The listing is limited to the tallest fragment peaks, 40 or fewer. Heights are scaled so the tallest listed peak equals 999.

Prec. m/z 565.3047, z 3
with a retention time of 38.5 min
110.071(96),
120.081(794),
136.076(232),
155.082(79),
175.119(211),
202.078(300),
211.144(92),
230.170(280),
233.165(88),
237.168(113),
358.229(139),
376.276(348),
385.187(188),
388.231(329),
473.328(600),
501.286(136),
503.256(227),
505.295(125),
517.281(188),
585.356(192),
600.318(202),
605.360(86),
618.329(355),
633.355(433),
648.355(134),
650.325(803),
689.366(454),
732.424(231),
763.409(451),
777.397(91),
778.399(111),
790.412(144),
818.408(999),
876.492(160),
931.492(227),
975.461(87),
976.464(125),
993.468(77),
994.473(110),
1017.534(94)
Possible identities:
- [+229.1629]-ASETAELIFDNVR, confident
Mods: a TMT 6/10/11-plex tag on the N-terminus
Elemental formula: C71[13C]4H121N18[15N]O25
Calculated mass: 1692.8886 Da
Cleavages seen: 9 of 12
Neutral mass: 1692.892 Da
Stretches of unproven order: A1-E3, N11-V12
Interpreted peaks:
818.408 b6
650.325 y5
120.081 imm(F)
689.366 b5
763.409 y6
618.329 b4
388.231 y3
230.170 cleaved tag
931.492 b7
503.256 y4
175.119 y1
600.318 b4-H2O
517.281 b3
876.492 y7
790.412 a6

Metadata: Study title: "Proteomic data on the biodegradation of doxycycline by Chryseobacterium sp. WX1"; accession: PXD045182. Species sampled: Chryseobacterium sp. P567. Recorded for this sample: strain: WX1; material: cells; time: 24 h; medium: doxycycline degradation medium. Enzymatic digestion was performed using trypsin. Acquisition details: instrument Orbitrap Exploris 480, fragmentation HCD.